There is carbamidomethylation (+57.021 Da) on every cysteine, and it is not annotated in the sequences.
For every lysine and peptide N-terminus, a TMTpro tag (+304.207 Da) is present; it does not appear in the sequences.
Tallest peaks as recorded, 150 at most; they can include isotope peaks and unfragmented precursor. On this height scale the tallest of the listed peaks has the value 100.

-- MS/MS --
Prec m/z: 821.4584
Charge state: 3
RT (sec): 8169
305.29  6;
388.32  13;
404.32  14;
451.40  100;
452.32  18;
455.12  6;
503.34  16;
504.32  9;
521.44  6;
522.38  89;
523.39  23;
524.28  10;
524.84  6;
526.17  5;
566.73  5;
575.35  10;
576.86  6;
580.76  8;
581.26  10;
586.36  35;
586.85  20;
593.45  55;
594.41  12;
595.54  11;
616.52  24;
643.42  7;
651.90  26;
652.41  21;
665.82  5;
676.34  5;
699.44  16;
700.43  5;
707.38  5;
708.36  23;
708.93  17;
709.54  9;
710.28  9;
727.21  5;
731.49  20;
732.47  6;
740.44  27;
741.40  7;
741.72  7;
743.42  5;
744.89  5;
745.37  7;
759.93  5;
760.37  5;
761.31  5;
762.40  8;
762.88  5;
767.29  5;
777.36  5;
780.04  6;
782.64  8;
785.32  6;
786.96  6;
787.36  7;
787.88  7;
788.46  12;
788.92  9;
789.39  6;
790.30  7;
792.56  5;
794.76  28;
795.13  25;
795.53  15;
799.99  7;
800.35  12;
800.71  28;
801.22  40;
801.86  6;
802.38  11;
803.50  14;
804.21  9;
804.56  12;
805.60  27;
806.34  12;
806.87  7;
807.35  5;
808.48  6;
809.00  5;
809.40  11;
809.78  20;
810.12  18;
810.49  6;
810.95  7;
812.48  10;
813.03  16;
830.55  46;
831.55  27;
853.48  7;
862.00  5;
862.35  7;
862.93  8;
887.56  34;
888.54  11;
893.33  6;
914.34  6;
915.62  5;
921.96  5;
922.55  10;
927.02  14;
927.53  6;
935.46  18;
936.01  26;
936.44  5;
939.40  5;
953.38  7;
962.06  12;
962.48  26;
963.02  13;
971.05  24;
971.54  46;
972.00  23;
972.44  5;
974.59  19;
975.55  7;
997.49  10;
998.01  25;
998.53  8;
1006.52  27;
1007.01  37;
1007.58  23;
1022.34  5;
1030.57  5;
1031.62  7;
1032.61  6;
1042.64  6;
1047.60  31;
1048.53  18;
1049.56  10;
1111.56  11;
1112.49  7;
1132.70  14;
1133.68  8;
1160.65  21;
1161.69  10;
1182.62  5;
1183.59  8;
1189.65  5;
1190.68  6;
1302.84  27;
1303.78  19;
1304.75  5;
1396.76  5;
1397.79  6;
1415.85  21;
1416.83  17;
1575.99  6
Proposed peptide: VVLDVGSGTGILCM(ox)FAAK, probability 99%
Mods: oxidation on M14
Formula: C97[13C]14H186N22[15N]4O31S2
Calculated monoisotopic mass: 2461.3570 Da
Error: -1.5 ppm
Explained intensity: 44%
Bond coverage: 15 of 17
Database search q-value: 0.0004
From protein: Protein arginine N-methyltransferase 1 (PRMT1, Q99873)
Protein's organism: Homo sapiens
Observed mass: 2461.353 Da
Annotated peaks: 404.32 (b1) | 451.40 (y1) | 452.32 (y1 M+1) | 503.34 (b2) | 522.38 (y2) | 523.39 (y2 M+1) | 586.36 (b10-H2O++) | 593.45 (y3) | 594.41 (y3 M+1) | 616.52 (b3) | 651.90 (b11++) | 699.44 (b12-H2O++) | 731.49 (b4) | 732.47 (b4 M+1) | 740.44 (y4) | 741.40 (y4 M+1) | 788.46 (y12++ or b13++) | 830.55 (b5) | 831.55 (b5 M+1) | 862.00 (b14++) | 887.56 (y5 or b6) | 935.46 (b15++) | 962.06 (b16-H2O++) | 971.05 (b16++) | 974.59 (b7) | 975.55 (b7 M+1) | 1007.01 (b17++) | 1031.62 (b8) | 1047.60 (y6) | 1048.53 (y6 M+1) | 1132.70 (b9) | 1133.68 (b9 M+1) | 1160.65 (y7) | 1161.69 (y7 M+1) | 1189.65 (b10) | 1302.84 (b11) | 1303.78 (b11 M+1) | 1415.85 (b12) | 1416.83 (b12 M+1)

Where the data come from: Organism: Homo sapiens. Digested with trypsin. For these spectra the fragmentation method was CID. MS2 resolution: low (0.5 m/z tolerance).